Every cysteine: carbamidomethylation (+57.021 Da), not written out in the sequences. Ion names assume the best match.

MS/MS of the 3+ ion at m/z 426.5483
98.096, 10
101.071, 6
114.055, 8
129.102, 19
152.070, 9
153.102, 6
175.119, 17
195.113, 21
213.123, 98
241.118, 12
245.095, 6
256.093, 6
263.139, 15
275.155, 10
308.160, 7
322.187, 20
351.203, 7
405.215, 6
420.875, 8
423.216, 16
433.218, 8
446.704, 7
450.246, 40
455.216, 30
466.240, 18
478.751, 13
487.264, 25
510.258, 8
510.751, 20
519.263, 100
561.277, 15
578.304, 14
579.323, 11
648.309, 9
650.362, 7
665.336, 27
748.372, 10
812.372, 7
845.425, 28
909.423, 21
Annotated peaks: 175.119 = y1; 322.187 = y2; 450.246 = y3; 578.304 = y4; 665.336 = y5; 812.372 = y6; 909.423 = y7; 455.216 = y7++; 519.263 = y8++; 241.118 = b2; 433.218 = y3-NH3; 561.277 = y4-NH3; 648.309 = y5-NH3; 748.372 = y6-CH4SO; 845.425 = y7-CH4SO; 423.216 = y7-CH4SO++; 446.704 = y7-NH3++; 487.264 = y8-CH4SO++; 510.258 = y8-H2O++; 510.751 = y8-NH3++; 351.203 = b3-H2O; 114.055 = a1; 213.123 = a2; 405.215 = parent-CH4SO+++; 420.875 = parent-NH3+++; 245.095 = internal PM(ox); 101.071 = imm. Q
Candidate: (+26)-DVKPM(ox)SQQFR
ID confidence: 90%
Modified residues: an acetaldehyde adduct on the N-terminus and oxidation on M5
Monoisotopic mass: 1276.6234 Da
Bonds covered: 8 of 9
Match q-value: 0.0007
Protein match: Zinc finger protein sdc-3 (sdc-3, P34706)
Protein positions: 2009-2018
Residues whose order the peaks leave open: D1-V2

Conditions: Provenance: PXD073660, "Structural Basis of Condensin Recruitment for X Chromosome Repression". Sample organism: Caenorhabditis elegans. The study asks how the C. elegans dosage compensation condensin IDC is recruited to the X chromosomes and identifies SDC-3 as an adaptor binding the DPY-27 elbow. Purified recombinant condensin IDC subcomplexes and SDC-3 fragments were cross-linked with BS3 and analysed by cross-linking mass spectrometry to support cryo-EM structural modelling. Sample details: treatment: BS3 cross-linking; dose: 0.5 mM BS3; extract: in-gel trypsin digest of cross-linked bands. Protein digestion was performed with trypsin. Instrument: Orbitrap Ascend.